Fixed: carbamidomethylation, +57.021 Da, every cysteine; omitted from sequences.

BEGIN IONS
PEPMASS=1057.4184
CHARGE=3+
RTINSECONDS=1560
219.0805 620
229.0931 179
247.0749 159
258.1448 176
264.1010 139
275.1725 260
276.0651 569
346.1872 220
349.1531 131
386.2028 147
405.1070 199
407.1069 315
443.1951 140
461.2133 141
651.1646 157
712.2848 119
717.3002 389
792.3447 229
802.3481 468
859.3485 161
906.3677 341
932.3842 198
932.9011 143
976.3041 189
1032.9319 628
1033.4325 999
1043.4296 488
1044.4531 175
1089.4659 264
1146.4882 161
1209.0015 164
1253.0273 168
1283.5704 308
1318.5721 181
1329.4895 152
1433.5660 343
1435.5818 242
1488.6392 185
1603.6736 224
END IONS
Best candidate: DMCDENNNISNMEGIDQFHNCNNEQK, 99%
Modifications: only the fixed ones; Molecular formula: C123H188N40O51S4; Error: +3.3 ppm; Matched intensity: 73%; Precursor neutral mass: 3169.233 Da; Residues the ladder does not order: D1-M2, D4-E5, S10-N11, M12-E13, G14-I15, Q17-F18, C21-E24, Q25-K26
Fragment ions:
219.0805 a_2
229.0931 NN internal
247.0749 b_2
258.1448 y_2-NH3
275.1725 y_2
276.0651 CD internal
386.2028 y_3-H2O
405.1070 CDE internal
407.1069 b_3
651.1646 b_5
717.3002 y_11++
792.3447 y_6
802.3481 y_13++
906.3677 y_7
932.3842 y_15++
1032.9319 y_17++
1033.4325 y_17++ iso1
1043.4296 y_8
1089.4659 y_18++
1146.4882 y_19++
1318.5721 y_10
1433.5660 y_11
1603.6736 y_13

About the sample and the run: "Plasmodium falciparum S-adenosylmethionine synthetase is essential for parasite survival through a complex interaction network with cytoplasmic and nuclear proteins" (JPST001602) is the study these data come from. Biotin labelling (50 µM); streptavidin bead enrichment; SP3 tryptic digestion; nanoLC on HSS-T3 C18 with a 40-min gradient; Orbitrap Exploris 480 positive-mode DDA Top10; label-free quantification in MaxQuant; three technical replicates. Sample details: organism: Plasmodium falciparum; strain: NF54; extract: streptavidin pull-down of biotinylated proteins; method: nanoLC-MS/MS Orbitrap Exploris 480 DDA positive mode. The peptides result from digestion with trypsin. The experiment used HCD for fragmentation.